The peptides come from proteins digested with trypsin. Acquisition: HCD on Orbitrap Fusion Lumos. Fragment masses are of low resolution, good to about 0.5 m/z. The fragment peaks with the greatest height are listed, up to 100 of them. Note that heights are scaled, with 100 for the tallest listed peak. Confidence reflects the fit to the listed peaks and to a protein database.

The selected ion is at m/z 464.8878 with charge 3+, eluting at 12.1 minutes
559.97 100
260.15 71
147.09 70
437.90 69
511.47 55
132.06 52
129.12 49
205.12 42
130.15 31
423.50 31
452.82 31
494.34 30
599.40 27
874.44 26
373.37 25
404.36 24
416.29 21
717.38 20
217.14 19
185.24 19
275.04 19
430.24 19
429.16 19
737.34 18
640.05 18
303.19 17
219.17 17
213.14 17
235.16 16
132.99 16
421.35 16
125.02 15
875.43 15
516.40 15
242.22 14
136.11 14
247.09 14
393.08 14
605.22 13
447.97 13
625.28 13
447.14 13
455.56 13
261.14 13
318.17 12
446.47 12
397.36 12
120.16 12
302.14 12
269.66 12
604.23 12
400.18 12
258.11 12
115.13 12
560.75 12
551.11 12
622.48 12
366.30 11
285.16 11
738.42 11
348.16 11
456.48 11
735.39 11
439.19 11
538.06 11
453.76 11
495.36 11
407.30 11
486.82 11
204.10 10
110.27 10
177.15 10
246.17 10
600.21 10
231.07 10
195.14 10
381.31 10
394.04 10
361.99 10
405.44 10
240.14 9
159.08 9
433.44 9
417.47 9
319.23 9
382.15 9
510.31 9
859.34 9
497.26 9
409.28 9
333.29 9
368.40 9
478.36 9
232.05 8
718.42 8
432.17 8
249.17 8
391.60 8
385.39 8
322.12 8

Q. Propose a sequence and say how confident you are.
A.
#1 NC(cam)PFHDQPHLK, probability 0.99

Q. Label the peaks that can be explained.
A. 129.12 -> y1-H2O+, 147.09 -> y1+, 247.09 -> a2+, 260.15 -> y2+, 275.04 -> b2+, 437.90 -> y7++, 494.34 -> y4+, 495.36 -> y4+ iso1, 511.47 -> y8++, 559.97 -> y9++, 640.05 -> y10++, 737.34 -> y6+, 738.42 -> y6+ iso1, 874.44 -> y7+, 875.43 -> y7+ iso1

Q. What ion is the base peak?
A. The peak at m/z 559.97 is the ion y9++, which here means the last 9 residues (PFHDQPHLK), charge 2+.

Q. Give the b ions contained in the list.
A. b2.

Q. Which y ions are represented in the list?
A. y1, y2, y4, y6, y7, y8, y9 and y10.

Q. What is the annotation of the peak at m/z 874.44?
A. m/z 874.44 represents y7+, namely the last 7 residues (HDQPHLK), charge 1+.